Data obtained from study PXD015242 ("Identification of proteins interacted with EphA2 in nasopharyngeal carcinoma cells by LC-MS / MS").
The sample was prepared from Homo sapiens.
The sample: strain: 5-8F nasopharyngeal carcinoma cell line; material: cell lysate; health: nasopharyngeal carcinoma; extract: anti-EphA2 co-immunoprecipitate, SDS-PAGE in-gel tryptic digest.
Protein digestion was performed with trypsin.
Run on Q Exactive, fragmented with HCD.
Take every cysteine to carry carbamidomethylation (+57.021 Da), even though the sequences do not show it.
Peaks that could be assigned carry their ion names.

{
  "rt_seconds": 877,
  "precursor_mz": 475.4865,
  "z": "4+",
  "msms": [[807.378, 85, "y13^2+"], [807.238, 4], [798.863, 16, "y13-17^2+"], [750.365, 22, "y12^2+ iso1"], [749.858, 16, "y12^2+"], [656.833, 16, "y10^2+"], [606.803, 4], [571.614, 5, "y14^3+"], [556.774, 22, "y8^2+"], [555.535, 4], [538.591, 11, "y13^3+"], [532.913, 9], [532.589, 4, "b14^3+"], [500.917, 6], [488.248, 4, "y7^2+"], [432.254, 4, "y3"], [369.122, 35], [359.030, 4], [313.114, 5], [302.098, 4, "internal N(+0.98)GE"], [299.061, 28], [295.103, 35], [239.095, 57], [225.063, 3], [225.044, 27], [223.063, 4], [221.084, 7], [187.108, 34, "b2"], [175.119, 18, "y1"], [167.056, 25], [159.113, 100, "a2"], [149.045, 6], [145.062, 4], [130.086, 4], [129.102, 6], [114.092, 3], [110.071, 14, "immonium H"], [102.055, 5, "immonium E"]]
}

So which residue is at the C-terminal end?
That is arginine (R).

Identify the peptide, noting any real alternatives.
{"VSVN(+0.98)GETVHREEEKER": "95%"}

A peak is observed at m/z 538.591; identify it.
m/z 538.591 is due to y13^3+, that is, the last 13 residues (NGETVHREEEKER), charge 3+.

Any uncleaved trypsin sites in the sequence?
n = 2; after R10 and K14.

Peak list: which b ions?
b2 and b14.

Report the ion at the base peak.
m/z 159.113 is labelled a2, which refers to the first 2 residues (VS), charge 1+, minus CO.